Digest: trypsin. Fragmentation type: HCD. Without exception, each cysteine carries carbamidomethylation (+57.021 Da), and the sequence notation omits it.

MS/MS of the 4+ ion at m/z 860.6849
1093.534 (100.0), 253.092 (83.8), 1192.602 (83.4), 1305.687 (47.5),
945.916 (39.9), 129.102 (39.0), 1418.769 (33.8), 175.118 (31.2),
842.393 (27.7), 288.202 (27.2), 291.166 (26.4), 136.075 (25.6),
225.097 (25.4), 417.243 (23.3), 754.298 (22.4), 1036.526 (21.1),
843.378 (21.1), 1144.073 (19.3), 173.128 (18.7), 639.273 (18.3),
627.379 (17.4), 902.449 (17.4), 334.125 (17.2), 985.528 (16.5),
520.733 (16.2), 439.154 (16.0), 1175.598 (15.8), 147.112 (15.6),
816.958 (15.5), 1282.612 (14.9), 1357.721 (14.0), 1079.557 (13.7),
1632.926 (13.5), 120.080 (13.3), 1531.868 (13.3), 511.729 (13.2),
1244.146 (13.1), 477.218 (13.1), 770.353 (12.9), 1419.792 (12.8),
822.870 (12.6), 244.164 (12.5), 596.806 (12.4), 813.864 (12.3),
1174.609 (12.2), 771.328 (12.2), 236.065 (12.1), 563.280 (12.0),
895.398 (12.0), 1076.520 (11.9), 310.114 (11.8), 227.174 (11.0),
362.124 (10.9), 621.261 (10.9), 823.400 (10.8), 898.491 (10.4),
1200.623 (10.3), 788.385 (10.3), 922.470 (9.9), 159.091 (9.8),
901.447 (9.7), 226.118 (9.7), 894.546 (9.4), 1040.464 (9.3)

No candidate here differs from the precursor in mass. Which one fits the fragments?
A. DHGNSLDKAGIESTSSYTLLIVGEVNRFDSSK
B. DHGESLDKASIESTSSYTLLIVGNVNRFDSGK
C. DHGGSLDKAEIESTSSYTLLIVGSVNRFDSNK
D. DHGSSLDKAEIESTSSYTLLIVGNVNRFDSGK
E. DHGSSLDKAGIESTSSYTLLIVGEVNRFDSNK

Choice B (DHGESLDKASIESTSSYTLLIVGNVNRFDSGK). Matches among the b and y ions: 3 for A, 27 for B, 3 for C, 24 for D and 3 for E.

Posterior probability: 99%
What each peak is: y1+ +K = 147.112, y3+ +SG = 291.166, y7+ = 823.400, y8+ +V = 922.470, y9+ +N = 1036.526, y10+ +G = 1093.534, y11+ +V = 1192.602, y11++ = 596.806, y12+ +I = 1305.687, y13+ +L = 1418.769, y14+ +L = 1531.868, y15++ +T = 816.958, y16++ +Y = 898.491, y18++ +SS = 985.528, y20++ +ST = 1079.557, y21++ +E = 1144.073, y22++ +I = 1200.623, y23++ +S = 1244.146, b2+ +DH = 253.092, b3+ +G = 310.114, b4+ +E = 439.154, b6+ +SL = 639.273, b7+ +D = 754.298, b9++ +KA = 477.218, b10+ +S = 1040.464, b10++ = 520.733, b16++ = 822.870, y1-H2O+ = 129.102, y10-NH3+ = 1076.520, b6-H2O+ = 621.261, b10-H2O++ = 511.729, b15-H2O++ = 770.353, b16-H2O++ = 813.864, b17-H2O++ = 895.398, b18-H2O++ = 945.916, a2+ = 225.097, int LL = 227.174, F immonium = 120.080, Y immonium = 136.075